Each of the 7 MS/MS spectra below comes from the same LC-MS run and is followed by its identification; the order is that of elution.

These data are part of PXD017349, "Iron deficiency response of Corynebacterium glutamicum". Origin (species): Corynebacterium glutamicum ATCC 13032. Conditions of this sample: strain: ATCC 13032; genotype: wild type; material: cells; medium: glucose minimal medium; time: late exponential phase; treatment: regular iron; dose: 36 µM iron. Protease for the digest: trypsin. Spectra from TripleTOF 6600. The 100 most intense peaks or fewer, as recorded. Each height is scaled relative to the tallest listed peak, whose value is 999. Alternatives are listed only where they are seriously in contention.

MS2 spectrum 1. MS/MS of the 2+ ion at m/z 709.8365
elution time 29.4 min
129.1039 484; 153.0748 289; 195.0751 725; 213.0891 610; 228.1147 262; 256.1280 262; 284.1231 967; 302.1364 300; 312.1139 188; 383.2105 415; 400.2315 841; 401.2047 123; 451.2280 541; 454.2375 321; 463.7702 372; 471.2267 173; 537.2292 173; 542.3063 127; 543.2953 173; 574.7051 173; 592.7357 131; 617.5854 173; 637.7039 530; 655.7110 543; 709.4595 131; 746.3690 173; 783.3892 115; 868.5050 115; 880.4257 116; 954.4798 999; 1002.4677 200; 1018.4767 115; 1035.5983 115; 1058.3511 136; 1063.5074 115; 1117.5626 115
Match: (+42.01)-TSAVGNTGM(+15.99)AAPQR, fairly high
Assigned peaks:
  954.48 y(10)-64
  284.12 b(3)-18
  400.23 y(3)
  213.09 b(2)-18
  302.14 b(3)
  746.37 y(7)
  542.31 y(5)
  401.20 b(4)
  1018.48 y(10)

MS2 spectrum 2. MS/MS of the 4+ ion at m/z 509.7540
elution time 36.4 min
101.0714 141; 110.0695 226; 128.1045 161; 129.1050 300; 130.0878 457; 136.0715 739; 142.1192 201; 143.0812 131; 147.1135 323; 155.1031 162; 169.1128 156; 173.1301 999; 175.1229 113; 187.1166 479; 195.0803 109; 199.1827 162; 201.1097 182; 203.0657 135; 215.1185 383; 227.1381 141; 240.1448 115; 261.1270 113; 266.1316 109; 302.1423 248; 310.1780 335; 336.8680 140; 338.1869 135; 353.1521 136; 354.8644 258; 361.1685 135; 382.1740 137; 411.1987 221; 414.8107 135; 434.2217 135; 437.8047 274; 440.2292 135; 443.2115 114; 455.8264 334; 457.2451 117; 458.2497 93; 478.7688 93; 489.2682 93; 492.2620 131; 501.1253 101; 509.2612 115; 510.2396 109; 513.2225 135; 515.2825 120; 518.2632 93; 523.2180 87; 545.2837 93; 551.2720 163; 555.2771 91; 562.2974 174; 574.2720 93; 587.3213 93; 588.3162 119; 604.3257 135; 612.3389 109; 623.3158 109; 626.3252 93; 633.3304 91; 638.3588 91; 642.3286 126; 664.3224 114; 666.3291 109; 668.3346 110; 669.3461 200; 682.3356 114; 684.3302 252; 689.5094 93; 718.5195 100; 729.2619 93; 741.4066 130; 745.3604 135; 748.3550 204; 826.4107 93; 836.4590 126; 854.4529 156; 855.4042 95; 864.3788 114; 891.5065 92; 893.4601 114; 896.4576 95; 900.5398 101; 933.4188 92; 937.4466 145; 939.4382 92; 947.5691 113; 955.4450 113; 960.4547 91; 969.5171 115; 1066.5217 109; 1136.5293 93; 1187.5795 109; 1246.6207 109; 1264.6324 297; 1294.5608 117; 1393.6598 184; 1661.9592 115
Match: ITVDDVEGTHDRVSTTYK, fairly high
Assigned peaks:
  130.09 y(1)-17
  310.18 y(2)
  147.11 y(1)
  1264.63 y(11)
  110.07 immonium H
  836.46 y(7)-18
  1246.62 y(11)-18
  855.40 b(16)-17^2

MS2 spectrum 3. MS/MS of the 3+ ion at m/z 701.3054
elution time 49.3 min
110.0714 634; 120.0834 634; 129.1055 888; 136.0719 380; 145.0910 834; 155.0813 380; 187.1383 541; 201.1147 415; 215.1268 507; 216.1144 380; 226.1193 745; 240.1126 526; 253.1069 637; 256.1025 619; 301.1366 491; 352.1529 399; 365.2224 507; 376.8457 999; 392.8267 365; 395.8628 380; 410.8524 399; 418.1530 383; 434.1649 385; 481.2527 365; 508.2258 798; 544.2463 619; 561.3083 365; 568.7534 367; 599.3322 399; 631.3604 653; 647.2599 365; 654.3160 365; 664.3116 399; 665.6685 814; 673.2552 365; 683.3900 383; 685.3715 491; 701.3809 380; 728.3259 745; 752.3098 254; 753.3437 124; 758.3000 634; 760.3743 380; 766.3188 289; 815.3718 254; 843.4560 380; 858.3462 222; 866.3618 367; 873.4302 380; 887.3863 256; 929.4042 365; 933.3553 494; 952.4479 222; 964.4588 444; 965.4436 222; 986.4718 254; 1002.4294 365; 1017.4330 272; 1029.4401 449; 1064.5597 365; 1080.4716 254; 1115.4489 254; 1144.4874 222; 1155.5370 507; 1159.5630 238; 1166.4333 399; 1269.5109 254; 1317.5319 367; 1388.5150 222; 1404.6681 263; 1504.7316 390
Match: ATLEDGAYHDVDSSEM(+15.99)AFK, fairly high
Assigned peaks:
  728.33 y(6)
  110.07 immonium H
  120.08 immonium F
  365.22 y(3)
  1029.44 y(9)
  155.08 b(2)-18
  815.37 y(7)
  1144.49 y(10)

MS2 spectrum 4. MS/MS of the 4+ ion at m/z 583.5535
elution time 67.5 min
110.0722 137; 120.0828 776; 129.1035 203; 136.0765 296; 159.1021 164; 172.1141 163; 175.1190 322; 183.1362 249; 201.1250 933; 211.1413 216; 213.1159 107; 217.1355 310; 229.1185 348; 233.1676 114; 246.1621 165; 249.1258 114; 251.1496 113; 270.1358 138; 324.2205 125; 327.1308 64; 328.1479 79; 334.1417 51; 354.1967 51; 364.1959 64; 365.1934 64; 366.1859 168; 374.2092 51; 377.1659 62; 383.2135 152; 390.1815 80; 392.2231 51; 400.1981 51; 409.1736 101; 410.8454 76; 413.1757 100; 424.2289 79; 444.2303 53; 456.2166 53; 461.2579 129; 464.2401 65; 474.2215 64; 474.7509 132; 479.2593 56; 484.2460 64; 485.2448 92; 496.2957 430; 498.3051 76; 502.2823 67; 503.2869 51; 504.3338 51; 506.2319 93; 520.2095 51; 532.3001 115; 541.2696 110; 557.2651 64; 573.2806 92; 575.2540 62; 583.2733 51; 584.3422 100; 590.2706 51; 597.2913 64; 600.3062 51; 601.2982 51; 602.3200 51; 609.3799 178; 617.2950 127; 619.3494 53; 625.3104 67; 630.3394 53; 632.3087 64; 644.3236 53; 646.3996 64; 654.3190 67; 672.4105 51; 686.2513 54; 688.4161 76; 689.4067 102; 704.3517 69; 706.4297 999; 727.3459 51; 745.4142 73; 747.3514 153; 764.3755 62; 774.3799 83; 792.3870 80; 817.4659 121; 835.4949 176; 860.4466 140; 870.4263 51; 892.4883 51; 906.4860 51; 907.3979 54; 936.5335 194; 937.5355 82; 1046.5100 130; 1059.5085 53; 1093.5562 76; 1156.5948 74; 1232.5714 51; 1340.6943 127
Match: DLIFEGTKSPSGYTEPILHAR, high
Assigned peaks:
  706.43 y(6)
  201.13 a(2)
  120.08 immonium F
  496.30 y(4)
  229.12 b(2)
  175.12 y(1)
  136.08 immonium Y
  936.53 y(8)
  609.38 y(5)
  835.49 y(7)
  366.19 y(3)-17
  383.21 y(3)
  110.07 immonium H
  1340.69 y(12)
  817.47 y(7)-18
  251.15 int(LH)
  689.41 y(6)-17
  409.17 int(SGYT)
  937.54 y(8) isotope
  328.15 int(TEP)
  1156.59 y(10)
  444.23 b(8)-17^2
  334.14 int(FEG)
  503.29 int(LIFE)
  600.31 b(5)-18

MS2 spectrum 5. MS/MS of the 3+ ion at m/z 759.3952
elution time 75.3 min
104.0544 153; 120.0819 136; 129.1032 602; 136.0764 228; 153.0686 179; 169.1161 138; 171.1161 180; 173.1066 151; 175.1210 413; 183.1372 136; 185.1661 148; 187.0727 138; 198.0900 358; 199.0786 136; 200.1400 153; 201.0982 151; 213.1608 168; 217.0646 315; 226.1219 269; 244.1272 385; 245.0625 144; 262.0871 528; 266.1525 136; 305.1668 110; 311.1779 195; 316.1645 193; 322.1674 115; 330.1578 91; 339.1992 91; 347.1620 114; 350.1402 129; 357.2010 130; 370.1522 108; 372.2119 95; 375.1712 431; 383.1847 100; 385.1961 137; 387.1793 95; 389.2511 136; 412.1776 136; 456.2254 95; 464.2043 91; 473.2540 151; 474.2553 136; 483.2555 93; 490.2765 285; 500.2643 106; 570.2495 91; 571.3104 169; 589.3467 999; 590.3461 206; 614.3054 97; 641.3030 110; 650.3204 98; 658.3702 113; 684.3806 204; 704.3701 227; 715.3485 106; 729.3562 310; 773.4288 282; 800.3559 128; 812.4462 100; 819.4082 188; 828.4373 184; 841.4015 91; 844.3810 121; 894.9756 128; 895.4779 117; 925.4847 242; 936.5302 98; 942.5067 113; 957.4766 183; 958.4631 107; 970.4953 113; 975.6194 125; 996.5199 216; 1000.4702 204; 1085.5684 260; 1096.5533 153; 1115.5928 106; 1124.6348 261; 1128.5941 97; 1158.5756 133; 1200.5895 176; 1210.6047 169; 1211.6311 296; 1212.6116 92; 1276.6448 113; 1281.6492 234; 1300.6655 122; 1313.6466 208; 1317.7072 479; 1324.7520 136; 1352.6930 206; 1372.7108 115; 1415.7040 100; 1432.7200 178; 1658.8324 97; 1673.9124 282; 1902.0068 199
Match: M(+15.99)NILDKIDAASLRDDVPAFR, high
Assigned peaks:
  589.35 y(5)
  262.09 b(2)
  1317.71 y(12)
  375.17 b(3)
  175.12 y(1)
  198.09 b(2)-64
  490.28 y(4)
  1673.91 y(15)
  704.37 y(6)
  590.35 y(5) isotope
  1902.01 y(17)
  316.16 int(PAF)
  819.41 y(7)
  828.44 y(15)-18^2
  957.48 y(8)-18
  1432.72 y(13)
  104.05 immonium M
  473.25 y(4)-17
  245.06 b(2)-17
  120.08 immonium F
  1158.58 y(10)-17
  894.98 y(16)^2
  1300.67 y(12)-17
  895.48 y(16)^2 isotope
  942.51 y(17)-18^2
  305.17 y(2)-17
  958.46 y(8)-17
  1415.70 y(13)-17

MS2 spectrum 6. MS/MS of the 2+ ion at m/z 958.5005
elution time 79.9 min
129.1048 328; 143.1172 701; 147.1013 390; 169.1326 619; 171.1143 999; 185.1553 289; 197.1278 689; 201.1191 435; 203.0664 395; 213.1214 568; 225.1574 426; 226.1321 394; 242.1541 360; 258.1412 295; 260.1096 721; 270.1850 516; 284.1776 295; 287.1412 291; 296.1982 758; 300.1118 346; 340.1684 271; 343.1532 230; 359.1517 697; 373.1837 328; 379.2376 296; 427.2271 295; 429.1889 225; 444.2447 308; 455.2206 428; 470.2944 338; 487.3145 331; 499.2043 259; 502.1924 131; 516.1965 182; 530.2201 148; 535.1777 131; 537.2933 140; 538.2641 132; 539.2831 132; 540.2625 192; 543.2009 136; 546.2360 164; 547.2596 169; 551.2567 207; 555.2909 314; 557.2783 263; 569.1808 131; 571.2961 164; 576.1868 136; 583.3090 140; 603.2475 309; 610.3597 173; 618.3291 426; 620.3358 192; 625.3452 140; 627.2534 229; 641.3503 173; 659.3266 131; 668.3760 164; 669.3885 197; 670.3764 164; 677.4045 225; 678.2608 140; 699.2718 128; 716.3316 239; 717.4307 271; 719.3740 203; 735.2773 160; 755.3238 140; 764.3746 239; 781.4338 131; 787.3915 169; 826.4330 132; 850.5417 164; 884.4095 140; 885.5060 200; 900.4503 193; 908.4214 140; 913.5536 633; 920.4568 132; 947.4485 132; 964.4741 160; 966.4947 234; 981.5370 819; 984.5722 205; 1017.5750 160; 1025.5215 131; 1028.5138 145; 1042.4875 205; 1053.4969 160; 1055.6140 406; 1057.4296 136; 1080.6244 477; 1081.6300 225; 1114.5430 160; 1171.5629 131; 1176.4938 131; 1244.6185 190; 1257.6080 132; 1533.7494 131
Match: GLVLSSDSDEPVVMQLVK, fairly high
Assigned peaks:
  171.11 b(2)
  143.12 a(2)
  913.55 y(8)
  270.19 b(3)
  470.29 b(5)
  487.31 y(4)
  717.43 y(6)
  1533.75 y(14)

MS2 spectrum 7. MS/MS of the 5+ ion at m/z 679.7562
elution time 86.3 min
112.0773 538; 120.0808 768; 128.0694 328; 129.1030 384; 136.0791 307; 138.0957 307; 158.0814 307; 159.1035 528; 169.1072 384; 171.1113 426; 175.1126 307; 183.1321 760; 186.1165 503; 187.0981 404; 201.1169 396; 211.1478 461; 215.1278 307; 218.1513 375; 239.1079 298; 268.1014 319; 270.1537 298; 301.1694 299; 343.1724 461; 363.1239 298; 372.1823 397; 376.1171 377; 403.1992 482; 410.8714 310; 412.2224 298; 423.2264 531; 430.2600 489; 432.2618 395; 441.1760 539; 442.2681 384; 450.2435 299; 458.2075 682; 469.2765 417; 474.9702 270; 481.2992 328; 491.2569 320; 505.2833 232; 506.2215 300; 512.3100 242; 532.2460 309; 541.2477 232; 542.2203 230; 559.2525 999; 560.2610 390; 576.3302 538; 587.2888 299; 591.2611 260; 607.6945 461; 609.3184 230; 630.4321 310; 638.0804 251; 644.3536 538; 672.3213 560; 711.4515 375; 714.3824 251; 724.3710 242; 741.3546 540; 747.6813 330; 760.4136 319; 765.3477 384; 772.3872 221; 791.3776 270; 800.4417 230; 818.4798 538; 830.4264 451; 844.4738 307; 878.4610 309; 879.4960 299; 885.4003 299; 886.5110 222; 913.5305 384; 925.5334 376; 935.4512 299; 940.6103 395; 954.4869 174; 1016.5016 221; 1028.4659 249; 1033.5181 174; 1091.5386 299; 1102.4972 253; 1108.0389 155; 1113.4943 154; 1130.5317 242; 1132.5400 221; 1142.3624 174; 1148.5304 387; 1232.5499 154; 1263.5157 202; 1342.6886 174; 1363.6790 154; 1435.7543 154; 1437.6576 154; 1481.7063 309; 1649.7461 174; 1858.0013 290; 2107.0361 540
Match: RGEDTISVTGNVLRDYNTDLFPILELGTSAK, fairly high
Assigned peaks:
  559.25 b(5)
  120.08 immonium F
  458.21 b(4)
  672.32 b(6)
  741.35 b(7)-18
  2107.04 b(19)
  441.18 b(4)-17
  576.33 y(6)
  343.17 b(3)
  560.26 b(5) isotope
  129.10 y(1)-18
  913.53 y(9)-18
  218.15 y(2)
  1130.53 b(11)
  542.22 b(5)-17
  800.44 y(8)-18
  1016.50 b(10)
  1342.69 b(13)